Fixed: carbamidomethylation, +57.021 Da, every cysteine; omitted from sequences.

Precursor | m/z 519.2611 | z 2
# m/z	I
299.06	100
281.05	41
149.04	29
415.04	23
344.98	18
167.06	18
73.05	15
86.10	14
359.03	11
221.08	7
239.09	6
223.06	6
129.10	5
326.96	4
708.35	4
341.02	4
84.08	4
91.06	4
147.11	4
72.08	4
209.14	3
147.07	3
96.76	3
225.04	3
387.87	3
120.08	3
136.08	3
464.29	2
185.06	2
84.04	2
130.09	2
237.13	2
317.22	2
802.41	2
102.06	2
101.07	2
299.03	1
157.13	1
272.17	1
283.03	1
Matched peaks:
84.04	imm. E-H2O
84.08	imm. K-NH3
86.10	imm. L/I
102.06	a1+
120.08	imm. F
129.10	y1-H2O+
130.09	y1-NH3+
147.11	y1+
317.22	y3+
464.29	y4+
708.35	y6+
Interpretation: ESLDEFGLK
ID confidence: 90%
Calculated monoisotopic mass: 1036.5077 Da
Precursor error: -0.0 ppm
Share of listed intensity explained: 12%
Bond coverage: 4 of 8
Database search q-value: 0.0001
Source protein: threonine--tRNA ligase (TRIADDRAFT_50865, B3S7Z1)
Precursor neutral mass: 1036.508 Da

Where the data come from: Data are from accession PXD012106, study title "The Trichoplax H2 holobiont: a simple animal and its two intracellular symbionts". Taxonomy: Trichoplax sp. H2. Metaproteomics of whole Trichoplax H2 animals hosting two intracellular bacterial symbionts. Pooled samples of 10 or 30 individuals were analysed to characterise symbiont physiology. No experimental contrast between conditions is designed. The digest was prepared with trypsin. The fragmentation method was HCD, and the measurements were made on Q Exactive.